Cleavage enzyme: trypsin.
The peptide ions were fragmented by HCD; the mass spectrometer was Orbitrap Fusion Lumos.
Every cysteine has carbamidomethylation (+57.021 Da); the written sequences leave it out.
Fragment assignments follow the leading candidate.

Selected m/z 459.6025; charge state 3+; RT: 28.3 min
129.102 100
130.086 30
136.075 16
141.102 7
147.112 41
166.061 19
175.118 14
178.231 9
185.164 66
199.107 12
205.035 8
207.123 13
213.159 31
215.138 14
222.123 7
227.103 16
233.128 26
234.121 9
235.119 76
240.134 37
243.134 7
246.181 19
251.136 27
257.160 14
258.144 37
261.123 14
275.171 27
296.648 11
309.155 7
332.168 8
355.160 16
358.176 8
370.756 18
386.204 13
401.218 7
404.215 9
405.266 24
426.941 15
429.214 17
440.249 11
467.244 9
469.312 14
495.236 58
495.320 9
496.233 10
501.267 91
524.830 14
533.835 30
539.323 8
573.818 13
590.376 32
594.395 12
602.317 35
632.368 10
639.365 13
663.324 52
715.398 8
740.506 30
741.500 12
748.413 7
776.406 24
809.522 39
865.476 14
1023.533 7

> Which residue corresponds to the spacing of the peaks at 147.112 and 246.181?
Between the peaks lies a gap of 99.069, matching valine (V), for which the residue mass is 99.068.

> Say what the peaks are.
147.11 y1, 246.18 y2, 740.51 y7, 370.76 y7^2, 639.37 y11^2, 213.16 b2, 129.10 y1-18, 130.09 y1-17, 809.52 y8-98, 405.27 y8-98^2, 469.31 y9-98^2, 533.84 y10-98^2, 573.82 y10-18^2, 590.38 y11-98^2, 539.32 b5-98, 185.16 a2, 426.94 parent-98^3, 594.40 internal PGKLVV

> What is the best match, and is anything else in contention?
VLEKS[Phospho]PGKLVVK
Conf.: 99%
Another precursor seems to contribute: PHPYPALTPEQK/3 at m/z 459.91, with 235.12 b2, 275.17 y2, 404.22 y3, 495.24 b4, 501.27 y4, 602.32 y5, 663.32 b6, 715.40 y6, 776.41 b7